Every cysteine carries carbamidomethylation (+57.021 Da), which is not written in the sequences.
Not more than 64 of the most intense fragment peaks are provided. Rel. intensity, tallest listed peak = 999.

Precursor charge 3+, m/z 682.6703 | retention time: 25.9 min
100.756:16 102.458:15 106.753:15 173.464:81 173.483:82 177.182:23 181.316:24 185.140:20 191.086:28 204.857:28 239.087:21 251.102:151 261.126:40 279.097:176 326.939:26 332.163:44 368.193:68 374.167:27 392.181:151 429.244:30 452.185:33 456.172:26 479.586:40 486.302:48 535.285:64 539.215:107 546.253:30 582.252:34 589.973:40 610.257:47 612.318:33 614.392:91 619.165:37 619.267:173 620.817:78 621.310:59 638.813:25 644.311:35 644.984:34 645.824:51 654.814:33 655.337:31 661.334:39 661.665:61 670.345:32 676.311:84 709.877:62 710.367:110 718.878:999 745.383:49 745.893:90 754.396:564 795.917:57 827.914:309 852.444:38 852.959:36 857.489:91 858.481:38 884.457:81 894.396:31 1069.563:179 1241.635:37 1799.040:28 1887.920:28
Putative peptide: DYLM[Oxidation]APVGNPDGADKPNKK
How sure: confident
Calculated monoisotopic mass: 2044.9888 Da
Cleavages seen: 10 of 18
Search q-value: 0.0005
Protein: Fructose-bisphosphate aldolase (SJAG_03373, B6K424)
Location: 327-345
Measured neutral mass: 2044.989 Da
Interpreted peaks:
  486.30 y4
  614.39 y5 +K
  857.49 y8 +GAD
  429.24 y8 2+
  1069.56 y10 +PD
  535.29 y10 2+
  620.82 y12 2+ +GN
  670.35 y13 2+ +V
  718.88 y14 2+ +P
  754.40 y15 2+ +A
  827.91 y16 2+ +M[Oxidation]
  884.46 y17 2+ +L
  589.97 y17 3+
  279.10 b2 +DY
  392.18 b3 +L
  539.22 b4 +M[Oxidation]
  610.26 b5 +A
  709.88 y14-H2O 2+
  710.37 y14-NH3 2+
  745.38 y15-H2O 2+
  795.92 y16-CH4SO 2+
  374.17 b3-H2O
  546.25 b5-CH4SO
  251.10 a2
  661.33 p-CH4SO 3+
  261.13 LM[Oxidation] internal
  332.16 LM[Oxidation]A internal
  368.19 PVGN internal
  456.17 PDGAD internal
  661.67 p-CH4SO 3+ isotope

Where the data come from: Organism of origin: Schizosaccharomyces japonicus. The sample: material: vegetative cells; genotype: parental strain (untagged); treatment: no bait (parental control); extract: streptavidin enrichment of biotinylated proteins. The protease used was trypsin. Spectra were acquired by HCD fragmentation; the instrument was Orbitrap Fusion.